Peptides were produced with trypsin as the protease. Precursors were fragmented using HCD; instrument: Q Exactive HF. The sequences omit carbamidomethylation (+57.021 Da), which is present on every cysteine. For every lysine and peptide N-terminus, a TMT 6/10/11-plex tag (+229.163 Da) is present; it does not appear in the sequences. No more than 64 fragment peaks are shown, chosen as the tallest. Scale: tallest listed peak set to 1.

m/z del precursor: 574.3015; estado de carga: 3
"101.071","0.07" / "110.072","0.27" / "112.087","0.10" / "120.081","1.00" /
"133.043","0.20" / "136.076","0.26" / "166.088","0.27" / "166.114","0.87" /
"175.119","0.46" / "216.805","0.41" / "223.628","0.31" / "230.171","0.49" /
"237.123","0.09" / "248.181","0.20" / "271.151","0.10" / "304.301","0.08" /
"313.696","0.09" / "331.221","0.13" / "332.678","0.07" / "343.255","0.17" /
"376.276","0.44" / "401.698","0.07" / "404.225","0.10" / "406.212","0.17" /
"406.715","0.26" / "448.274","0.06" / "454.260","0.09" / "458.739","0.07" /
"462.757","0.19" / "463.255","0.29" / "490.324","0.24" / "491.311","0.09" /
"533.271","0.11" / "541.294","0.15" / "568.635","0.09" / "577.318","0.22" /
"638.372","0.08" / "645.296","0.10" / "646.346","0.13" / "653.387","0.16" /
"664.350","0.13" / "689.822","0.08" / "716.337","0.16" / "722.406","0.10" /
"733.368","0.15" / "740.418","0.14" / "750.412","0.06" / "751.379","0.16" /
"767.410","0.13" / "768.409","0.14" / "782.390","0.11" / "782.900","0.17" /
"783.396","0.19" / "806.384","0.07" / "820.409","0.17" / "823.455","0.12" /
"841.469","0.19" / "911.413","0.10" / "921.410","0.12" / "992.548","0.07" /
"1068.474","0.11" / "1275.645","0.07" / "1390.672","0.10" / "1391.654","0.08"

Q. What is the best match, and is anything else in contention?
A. LFYSTFATDDRR
ID confidence: 99%
Alternative assignments: -

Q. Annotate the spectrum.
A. 175.119 is y1; 331.221 is y2; 166.114 is y2^2+; 223.628 is y3^2+; 733.368 is y6; 689.822 is y11^2+; 343.255 is b1; 490.324 is b2; 653.387 is b3; 740.418 is b4; 841.469 is b5; 1275.645 is b9; 1390.672 is b10; 645.296 is y5-NH3; 716.337 is y6-NH3; 722.406 is b4-H2O; 823.455 is b5-H2O; 112.087 is imm. R-NH3; 120.081 is imm. F; 136.076 is imm. Y; 230.171 is tag ion
Likely also present: FAESSCAF [z=2] - 166.088 is y1; 237.123 is y2; 448.274 is b2; 577.318 is b3; 664.350 is b4; 751.379 is b5; 911.413 is b6